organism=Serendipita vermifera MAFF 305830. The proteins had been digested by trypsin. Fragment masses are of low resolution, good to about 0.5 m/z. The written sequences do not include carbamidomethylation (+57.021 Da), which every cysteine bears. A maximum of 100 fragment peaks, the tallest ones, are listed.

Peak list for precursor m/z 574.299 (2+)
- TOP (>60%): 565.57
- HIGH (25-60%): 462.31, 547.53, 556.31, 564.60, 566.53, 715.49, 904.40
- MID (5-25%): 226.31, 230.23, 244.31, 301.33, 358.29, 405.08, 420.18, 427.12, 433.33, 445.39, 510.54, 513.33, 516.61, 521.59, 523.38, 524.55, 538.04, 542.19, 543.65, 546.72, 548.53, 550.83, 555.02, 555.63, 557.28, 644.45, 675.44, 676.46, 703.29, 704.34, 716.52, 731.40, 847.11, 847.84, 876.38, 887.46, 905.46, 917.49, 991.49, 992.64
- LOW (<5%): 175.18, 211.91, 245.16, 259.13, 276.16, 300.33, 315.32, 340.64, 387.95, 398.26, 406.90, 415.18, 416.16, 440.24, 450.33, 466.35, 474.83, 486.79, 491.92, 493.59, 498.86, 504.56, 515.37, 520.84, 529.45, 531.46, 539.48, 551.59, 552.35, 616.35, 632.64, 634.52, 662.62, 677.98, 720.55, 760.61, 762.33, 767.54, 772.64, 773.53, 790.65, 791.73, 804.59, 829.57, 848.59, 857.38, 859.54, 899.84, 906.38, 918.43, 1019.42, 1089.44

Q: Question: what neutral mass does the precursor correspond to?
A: Subtract 1.00728 from the m/z and multiply the result by 2: 1146.583 Da.

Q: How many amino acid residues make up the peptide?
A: The peptide is 12 residues long.

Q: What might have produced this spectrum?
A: RFEAAGASGGPK
Reliability: confident

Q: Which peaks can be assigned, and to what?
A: 565.57 (parent-H2O^2), 904.40 (b10), 715.49 (y9), 556.31 (y7-NH3), 547.53 (a5), 991.49 (y11), 905.46 (b10 iso1), 445.39 (y5), 433.33 (b3), 644.45 (y8), 703.29 (b7), 675.44 (a7), 226.31 (y2-H2O), 887.46 (b10-NH3), 358.29 (y4), 992.64 (y11 iso1), 244.31 (y2), 716.52 (y9 iso1), 301.33 (y3), 415.18 (b3-H2O), 276.16 (a2)